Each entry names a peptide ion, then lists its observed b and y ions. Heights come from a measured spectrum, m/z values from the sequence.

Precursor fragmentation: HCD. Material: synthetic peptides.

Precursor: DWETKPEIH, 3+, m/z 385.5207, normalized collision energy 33
156.077;100% y1
248.132;9% y4^2
269.161;26% y2
302.114;5% b2
312.179;4% y5^2
362.703;3% y6^2
398.203;4% y3
427.224;3% y7^2
495.256;41% y4
623.351;3% y5
724.399;1% y6

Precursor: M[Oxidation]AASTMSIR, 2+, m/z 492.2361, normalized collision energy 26
175.119;6% y1
219.080;71% b2
288.203;5% y2
290.117;33% b3
375.235;12% y3
377.149;6% b4
506.276;20% y4
607.323;23% y5
694.355;96% y6
765.392;100% y7
836.429;25% y8

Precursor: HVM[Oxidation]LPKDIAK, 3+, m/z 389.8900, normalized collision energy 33
147.113;100% y1
192.589;5% b3^2
218.150;35% y2
237.135;52% b2
331.234;15% y3
336.208;16% y6^2
361.705;5% b6^2
384.170;34% b3
419.218;66% b7^2
446.261;29% y4
475.760;4% b8^2
497.254;43% b4
574.356;18% y5
594.307;4% b5
671.409;28% y6
722.402;4% b6
784.493;7% y7
837.429;12% b7

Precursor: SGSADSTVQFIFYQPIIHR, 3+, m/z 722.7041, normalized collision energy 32
145.061;22% b2
175.119;23% y1
232.093;21% b3
303.130;6% b4
312.178;13% y2
318.203;10% y5^2
418.157;9% b5
425.262;7% y3
635.399;100% y5
763.457;26% y6
926.521;30% y7
980.432;7% b10
1073.589;51% y8
1186.673;17% y9
1333.742;21% y10
1461.800;7% y11

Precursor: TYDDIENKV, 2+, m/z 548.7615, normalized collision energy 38
118.086;17% y1
246.181;100% y2
265.118;60% b2
360.224;76% y3
380.145;22% b3
489.267;36% y4
495.172;22% b4
602.351;30% y5
717.378;23% y6
832.405;53% y7

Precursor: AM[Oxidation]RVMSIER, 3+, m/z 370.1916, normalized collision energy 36
175.119;100% y1
188.094;2% b3^2
304.162;49% y2
375.181;7% b3
417.246;28% y3
474.249;3% b4
504.278;48% y4
519.265;6% y8^2
605.290;3% b5
635.318;4% y5
734.387;3% y6

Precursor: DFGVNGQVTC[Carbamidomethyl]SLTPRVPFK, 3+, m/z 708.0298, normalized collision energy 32
147.113;46% y1
263.103;53% b2
320.124;100% b3
391.234;17% y3
653.353;28% y11^2
702.887;30% y12^2
743.456;85% y6
844.504;32% y7
852.448;54% y15^2
930.493;22% y17^2
1044.620;26% y9
1204.651;31% y10
1305.698;54% y11
1404.767;21% y12

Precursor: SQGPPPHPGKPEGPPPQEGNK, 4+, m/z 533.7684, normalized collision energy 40
131.081;10% y2^2
147.113;33% y1
216.098;100% b2
261.156;16% y2
273.119;24% b3
318.177;31% y3
385.196;18% y7^2
433.722;26% y8^2
447.220;24% y4
575.278;36% y5
575.280;36% y11^2
588.301;43% y17^3
620.651;19% y18^3
672.331;71% y6
716.365;95% y14^2
769.384;95% y7
784.894;29% y15^2
798.389;17% b8
833.421;39% y16^2
866.437;38% y8
881.947;89% y17^2
923.458;58% y9
1149.553;43% y11
1334.670;13% y13
1431.723;26% y14

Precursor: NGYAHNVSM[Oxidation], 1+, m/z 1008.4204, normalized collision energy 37
166.053;18% y1
172.072;28% b2
253.085;29% y2
335.135;58% b3
406.172;38% b4
543.231;91% b5
657.274;100% b6
756.342;33% b7

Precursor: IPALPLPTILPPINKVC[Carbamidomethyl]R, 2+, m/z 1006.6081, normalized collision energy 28
175.119;5% y1
211.144;12% b2
282.181;75% b3
395.265;37% b4
492.318;17% b5
605.402;41% b6
704.411;36% y12^2
803.503;4% b8
809.479;68% y14^2
866.021;14% y15^2
886.493;6% y7
901.540;6% y16^2
916.587;8% b9
950.066;21% y17^2
983.545;96% y8
1029.671;16% b10
1096.630;30% y9
1209.714;3% y10
1310.761;4% y11
1407.814;100% y12
1520.898;10% y13
1617.951;91% y14
1802.072;3% y16

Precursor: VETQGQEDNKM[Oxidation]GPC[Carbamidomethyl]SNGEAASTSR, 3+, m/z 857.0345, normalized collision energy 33
175.119;11% y1
229.118;100% b2
262.151;12% y2
330.166;22% b3
363.199;14% y3
450.231;27% y4
458.225;4% b4
515.246;6% b5
521.268;36% y5
592.305;65% y6
618.767;25% y12^2
638.777;4% b11^2
643.305;4% b6
647.278;11% y13^2
720.796;4% y14^2
721.348;20% y7
772.347;5% b7
778.369;60% y8
784.843;18% y15^2
841.865;31% y16^2
892.412;37% y9
899.378;20% y17^2
963.899;29% y18^2
979.444;43% y10
1024.918;44% b19^2
1027.929;13% y19^2
1056.439;79% y20^2
1103.952;6% b21^2
1120.469;6% y21^2
1139.475;32% y11
1170.993;22% y22^2
1236.527;22% y12
1276.547;10% b11
1293.549;56% y13
1333.569;6% b12
1440.584;11% y14

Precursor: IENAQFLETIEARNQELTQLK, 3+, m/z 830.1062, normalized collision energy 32
147.113;29% y1
243.134;100% b2
260.197;31% y2
357.177;42% b3
388.255;15% y3
428.214;19% b4
489.303;25% y4
556.273;6% b5
600.838;13% y10^2
602.387;12% y5
665.360;8% y11^2
703.341;12% b6
721.902;7% y12^2
758.394;3% b13^2
772.426;33% y13^2
836.947;48% y14^2
893.489;61% y15^2
967.023;67% y16^2
973.531;5% y8
1031.052;44% y17^2
1066.571;23% y18^2
1115.061;5% b19^2
1123.592;41% y19^2
1171.603;4% b20^2
1188.114;13% y20^2
1200.670;12% y10
1329.712;9% y11
1543.844;8% y13
1672.886;4% y14

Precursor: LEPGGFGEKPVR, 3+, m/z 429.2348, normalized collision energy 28
175.119;2% y1
186.124;1% y3^2
243.134;15% b2
250.171;1% y4^2
274.187;1% y2
343.203;1% y6^2
371.240;9% y3
416.737;2% y7^2
445.248;6% y8^2
473.759;19% y9^2
499.335;4% y4
522.285;100% y10^2
586.807;1% y11^2
628.378;1% y5
685.399;6% y6
832.468;1% y7
889.489;2% y8
946.510;6% y9

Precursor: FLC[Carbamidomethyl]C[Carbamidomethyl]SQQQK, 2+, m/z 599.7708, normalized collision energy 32
147.113;11% y1
261.160;26% b2
275.171;9% y2
389.679;1% y6^2
403.230;9% y3
421.190;13% b3
469.695;38% y7^2
526.237;6% y8^2
531.289;7% y4
581.221;1% b4
618.321;35% y5
668.253;1% b5
778.351;52% y6
796.312;1% b6
924.370;1% b7
938.382;100% y7
1051.466;8% y8